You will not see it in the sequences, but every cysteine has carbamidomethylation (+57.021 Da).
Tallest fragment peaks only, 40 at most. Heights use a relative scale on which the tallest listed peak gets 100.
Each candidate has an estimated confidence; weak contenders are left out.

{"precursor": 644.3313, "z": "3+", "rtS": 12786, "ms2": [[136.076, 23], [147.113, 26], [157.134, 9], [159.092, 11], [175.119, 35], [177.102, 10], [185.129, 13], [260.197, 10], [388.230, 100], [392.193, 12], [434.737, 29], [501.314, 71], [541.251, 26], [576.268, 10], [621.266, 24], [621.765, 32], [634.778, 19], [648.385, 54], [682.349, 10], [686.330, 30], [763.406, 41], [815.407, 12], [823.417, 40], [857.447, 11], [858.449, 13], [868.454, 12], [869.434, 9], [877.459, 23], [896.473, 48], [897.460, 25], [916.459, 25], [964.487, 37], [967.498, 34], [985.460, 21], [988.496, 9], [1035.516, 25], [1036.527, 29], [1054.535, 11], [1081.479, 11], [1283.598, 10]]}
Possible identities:
* VWDREPLASNDFLGGVR (confident, 99%)
Theoretical neutral mass: 1929.9697 Da
Explained intensity: 67%
Residues whose order the peaks leave open: D3-E5, G14-V16
Fragment matches:
157.134 internal LA-CO
159.092 W immonium
175.119 y(1)
185.129 internal LA
388.230 y(4)
392.193 b(6)²⁺
501.314 y(5)
576.268 b(10)-NH3²⁺
648.385 y(6)
686.330 b(5)
763.406 y(7)
823.417 y(15)²⁺
877.459 y(8)
896.473 b(7)
916.459 y(16)²⁺
964.487 y(9)
967.498 b(8)
1035.516 y(10)
1036.527 b(9)-H2O
1054.535 b(9)
1283.598 b(11)

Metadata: The sample analysed here came from Homo sapiens. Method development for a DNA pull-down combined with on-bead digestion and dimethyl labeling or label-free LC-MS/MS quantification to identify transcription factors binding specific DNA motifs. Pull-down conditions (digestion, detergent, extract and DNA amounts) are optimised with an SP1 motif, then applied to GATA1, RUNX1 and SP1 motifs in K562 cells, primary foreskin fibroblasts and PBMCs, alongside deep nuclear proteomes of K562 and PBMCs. Conditions of this sample: material: peripheral blood mononuclear cell nuclear extract; treatment: none (nuclear proteome); extract: nuclear extract, FASP digest; method: label-free, SAX fractionation; fraction: SAX pH 8. Fragmentation: HCD.